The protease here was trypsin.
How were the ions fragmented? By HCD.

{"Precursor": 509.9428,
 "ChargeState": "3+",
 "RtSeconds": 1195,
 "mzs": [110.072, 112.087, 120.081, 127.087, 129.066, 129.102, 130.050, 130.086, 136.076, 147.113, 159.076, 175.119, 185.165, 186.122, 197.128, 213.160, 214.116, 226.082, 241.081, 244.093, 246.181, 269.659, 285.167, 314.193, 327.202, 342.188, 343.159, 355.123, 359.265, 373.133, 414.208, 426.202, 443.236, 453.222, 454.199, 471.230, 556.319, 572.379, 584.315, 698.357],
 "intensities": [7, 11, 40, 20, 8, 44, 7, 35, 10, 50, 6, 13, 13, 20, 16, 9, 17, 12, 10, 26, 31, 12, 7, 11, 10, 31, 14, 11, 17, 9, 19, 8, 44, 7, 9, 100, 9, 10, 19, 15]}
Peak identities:
| m/z | ion |
|---|---|
| 471.230 | b3 |
| 147.113 | y1 |
| 129.102 | y1-H2O |
| 443.236 | a3 |
| 130.086 | y1-NH3 |
| 246.181 | y2 |
| 342.188 | b2 |
| 244.093 | int(NE) |
| 414.208 | b6²⁺ |
| 584.315 | b4 |
| 359.265 | y3 |
| 698.357 | b5 |
| 343.159 | int(ENV) |
| 185.165 | int(VI-CO) |
| 226.082 | int(NE-H2O) |
| 112.087 | Imm-R-NH3 |
| 314.193 | a2 |
| 355.123 | int(NEE-H2O) |
| 327.202 | int(NVI) |
| 572.379 | y5 |
| 373.133 | int(NEE) |
| 556.319 | a4 |
| 213.160 | int(VI) |
| 453.222 | b3-H2O |
Peptide: [Carbamidomethyl]-RQEINEENVIVK, moderate, 70%
Precursor neutral mass: 1526.807 Da